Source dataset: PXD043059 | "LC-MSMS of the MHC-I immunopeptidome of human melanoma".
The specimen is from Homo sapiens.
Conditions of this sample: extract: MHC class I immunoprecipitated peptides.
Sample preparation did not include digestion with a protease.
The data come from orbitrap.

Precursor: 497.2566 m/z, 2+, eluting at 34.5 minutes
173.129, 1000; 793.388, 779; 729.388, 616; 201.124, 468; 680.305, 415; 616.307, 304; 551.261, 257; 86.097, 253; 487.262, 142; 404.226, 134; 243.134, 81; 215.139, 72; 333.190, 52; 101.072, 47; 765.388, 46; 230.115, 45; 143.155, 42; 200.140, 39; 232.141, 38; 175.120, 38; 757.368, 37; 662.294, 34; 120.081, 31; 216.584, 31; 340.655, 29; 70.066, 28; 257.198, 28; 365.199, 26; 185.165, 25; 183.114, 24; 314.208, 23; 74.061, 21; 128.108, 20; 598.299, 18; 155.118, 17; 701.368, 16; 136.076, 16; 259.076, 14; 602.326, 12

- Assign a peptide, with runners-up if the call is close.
  TVIEM(ox)ATGR
Confidence: firm

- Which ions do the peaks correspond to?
  175.12: y_1 +R; 232.14: y_2 +G; 333.19: y_3 +T; 404.23: y_4 +A; 551.26: y_5 +M(ox); 680.31: y_6 +E; 340.66: y_6^2; 793.39: y_7 +I; 201.12: b_2 +TV; 314.21: b_3 +I; 487.26: y_5-64; 616.31: y_6-64; 662.29: y_6-18; 729.39: y_7-64; 183.11: b_2-18; 74.06: a_1; 173.13: a_2; 215.14: int(IE-28); 230.12: int(ATG); 243.13: int(IE); 86.10: immonium L/I